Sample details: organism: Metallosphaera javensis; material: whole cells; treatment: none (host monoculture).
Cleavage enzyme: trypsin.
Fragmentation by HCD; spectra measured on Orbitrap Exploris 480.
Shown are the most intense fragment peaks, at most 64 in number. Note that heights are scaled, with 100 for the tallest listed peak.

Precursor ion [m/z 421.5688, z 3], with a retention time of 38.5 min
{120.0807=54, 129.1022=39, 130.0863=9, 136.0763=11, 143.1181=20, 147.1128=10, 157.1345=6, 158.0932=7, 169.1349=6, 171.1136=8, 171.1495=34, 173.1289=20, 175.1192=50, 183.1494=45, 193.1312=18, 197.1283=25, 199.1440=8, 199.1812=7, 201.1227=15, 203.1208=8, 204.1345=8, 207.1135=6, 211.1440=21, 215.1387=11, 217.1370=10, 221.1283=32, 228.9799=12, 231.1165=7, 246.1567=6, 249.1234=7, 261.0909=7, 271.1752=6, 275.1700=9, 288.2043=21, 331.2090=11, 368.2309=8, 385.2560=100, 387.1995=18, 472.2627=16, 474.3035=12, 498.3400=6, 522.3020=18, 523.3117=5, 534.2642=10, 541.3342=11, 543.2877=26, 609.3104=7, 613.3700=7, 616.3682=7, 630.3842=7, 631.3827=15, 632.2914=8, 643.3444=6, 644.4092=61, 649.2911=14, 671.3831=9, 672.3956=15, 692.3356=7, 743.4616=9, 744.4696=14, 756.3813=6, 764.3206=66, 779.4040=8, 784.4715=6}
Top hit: TFVMIKPDGVR
Estimated confidence: 99%
Lower-ranked matches: -
Precursor error: -0.6 ppm | Explained intensity: 19% | Precursor neutral mass: 1261.685 Da
Peak annotations:
120.0807 → immonium F
158.0932 → y1-NH3
175.1192 → y1
221.1283 → a2
249.1234 → b2
331.2090 → y3
543.2877 → y5
671.3831 → y6
784.4715 → y7